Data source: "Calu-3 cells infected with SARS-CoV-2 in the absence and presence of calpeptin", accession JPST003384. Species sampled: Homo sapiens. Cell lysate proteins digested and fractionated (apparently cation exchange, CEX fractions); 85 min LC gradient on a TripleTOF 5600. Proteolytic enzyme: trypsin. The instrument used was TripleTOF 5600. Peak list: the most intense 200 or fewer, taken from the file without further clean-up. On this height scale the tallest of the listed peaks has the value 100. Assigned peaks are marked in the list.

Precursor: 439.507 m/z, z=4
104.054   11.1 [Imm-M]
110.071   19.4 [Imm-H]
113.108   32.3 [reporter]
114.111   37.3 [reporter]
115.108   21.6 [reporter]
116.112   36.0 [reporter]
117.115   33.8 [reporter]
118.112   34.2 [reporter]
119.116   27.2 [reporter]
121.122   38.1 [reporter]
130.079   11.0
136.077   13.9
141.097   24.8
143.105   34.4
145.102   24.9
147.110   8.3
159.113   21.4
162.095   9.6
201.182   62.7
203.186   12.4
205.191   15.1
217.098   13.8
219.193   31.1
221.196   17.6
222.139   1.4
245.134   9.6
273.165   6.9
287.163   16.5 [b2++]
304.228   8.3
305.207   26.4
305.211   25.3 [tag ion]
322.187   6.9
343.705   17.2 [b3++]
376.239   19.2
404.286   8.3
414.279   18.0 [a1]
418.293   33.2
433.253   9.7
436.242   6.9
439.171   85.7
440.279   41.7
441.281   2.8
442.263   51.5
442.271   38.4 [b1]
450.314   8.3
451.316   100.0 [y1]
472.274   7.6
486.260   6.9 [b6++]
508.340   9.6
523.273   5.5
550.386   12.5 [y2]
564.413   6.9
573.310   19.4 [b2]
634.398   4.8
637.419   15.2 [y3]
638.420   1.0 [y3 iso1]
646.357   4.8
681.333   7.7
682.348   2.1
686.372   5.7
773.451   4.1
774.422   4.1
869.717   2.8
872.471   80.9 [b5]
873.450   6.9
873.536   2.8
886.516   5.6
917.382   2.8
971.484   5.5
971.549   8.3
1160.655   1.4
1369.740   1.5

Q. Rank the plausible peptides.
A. {"[+304.2054]-HMLADVFSVK[+304.2054]": "99%"}

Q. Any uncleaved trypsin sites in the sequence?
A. There are none.

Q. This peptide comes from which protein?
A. Translin-associated protein X (TSNAX, Q99598), residues 270 to 279.

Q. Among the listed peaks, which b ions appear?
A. b1, b2, b3, b5 and b6.

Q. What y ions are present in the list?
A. y1, y2 and y3.